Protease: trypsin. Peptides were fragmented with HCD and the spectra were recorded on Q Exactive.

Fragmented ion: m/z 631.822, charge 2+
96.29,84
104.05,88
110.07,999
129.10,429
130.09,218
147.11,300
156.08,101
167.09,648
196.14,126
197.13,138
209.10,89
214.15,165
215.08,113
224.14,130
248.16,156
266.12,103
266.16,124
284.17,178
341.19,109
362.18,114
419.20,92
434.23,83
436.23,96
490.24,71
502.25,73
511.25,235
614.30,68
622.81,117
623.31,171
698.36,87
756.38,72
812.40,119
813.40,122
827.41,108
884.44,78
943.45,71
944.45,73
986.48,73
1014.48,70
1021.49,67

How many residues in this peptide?
10 residues.

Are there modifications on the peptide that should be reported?
Yes, record carbamidomethylation on H3.

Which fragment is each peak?
147.11 (y1) | 284.17 (y2) | 756.38 (y6) | 827.41 (y7) | 1021.49 (y8) | 511.25 (y8^2+) | 436.23 (b3) | 490.24 (b8^2+) | 129.10 (y1-18) | 130.09 (y1-17) | 266.16 (y2-18) | 502.25 (y8-18^2+) | 224.14 (b2-18) | 419.20 (b3-17) | 214.15 (a2) | 622.81 (prec-18^2+) | 623.31 (prec-17^2+) | 266.12 (internal-H(+57.02)A) | 110.07 (imm(H))

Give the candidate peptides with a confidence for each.
QLH(+57.02)AWNATHK (confidence 90%)

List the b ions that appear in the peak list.
b3 and b8.